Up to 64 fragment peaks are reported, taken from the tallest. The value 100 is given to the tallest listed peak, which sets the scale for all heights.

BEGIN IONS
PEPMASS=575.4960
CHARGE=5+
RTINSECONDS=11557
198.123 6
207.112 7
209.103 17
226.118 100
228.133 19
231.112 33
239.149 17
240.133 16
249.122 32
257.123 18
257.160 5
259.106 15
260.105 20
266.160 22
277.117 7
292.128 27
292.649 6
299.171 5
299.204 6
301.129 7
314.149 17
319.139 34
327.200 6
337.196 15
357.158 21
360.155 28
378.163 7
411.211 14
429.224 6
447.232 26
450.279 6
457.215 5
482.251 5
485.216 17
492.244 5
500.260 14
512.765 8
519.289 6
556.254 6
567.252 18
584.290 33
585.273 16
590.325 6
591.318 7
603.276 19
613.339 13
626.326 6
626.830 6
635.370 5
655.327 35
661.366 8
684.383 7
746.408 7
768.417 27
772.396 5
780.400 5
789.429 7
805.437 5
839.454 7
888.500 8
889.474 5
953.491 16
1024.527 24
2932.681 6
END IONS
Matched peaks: y2 at 319.139, y3 at 447.232, y4 at 584.290, y4^2 at 292.649, y5 at 655.327, y6 at 768.417, y7 at 839.454, y8 at 953.491, y9 at 1024.527, y9^2 at 512.765, y12^2 at 626.326, b2 at 277.117, b3 at 378.163, b5 at 603.276, y2-18 at 301.129, y3-18 at 429.224, b2-18 at 259.106, b3-18 at 360.155, a2 at 249.122, internal VAG at 228.133, internal ANA at 257.123, internal NAL at 299.171, internal VVAG at 327.200, internal AHK at 337.196, internal PQM at 357.158, internal LAHK at 450.279, internal PQMQ at 485.216, internal AHKY at 500.260, internal YQKV at 519.289, internal PQMQA at 556.254, y12^2 isotope at 626.830
Rank 1: EFTPQMQAAYQKVVAGVANALAHKYH at M+1
ID confidence: strong
PTMs: none
Chemical formula: C130H198N36O36S
Calculated monoisotopic mass: 2871.4490 Da
Matched intensity: 52%
Backbone bonds with an ion: 12 of 25
Measured neutral mass: 2872.444 Da (M+1 peak)

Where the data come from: Sampled organism(s): Homo sapiens. Recorded for this sample: material: colon mucosa biopsy; clinical group: rheumatoid arthritis, gastrointestinal healthy; method: label-free LC-MS/MS, Q Exactive Plus, positive DDA. The peptide ions were fragmented by HCD.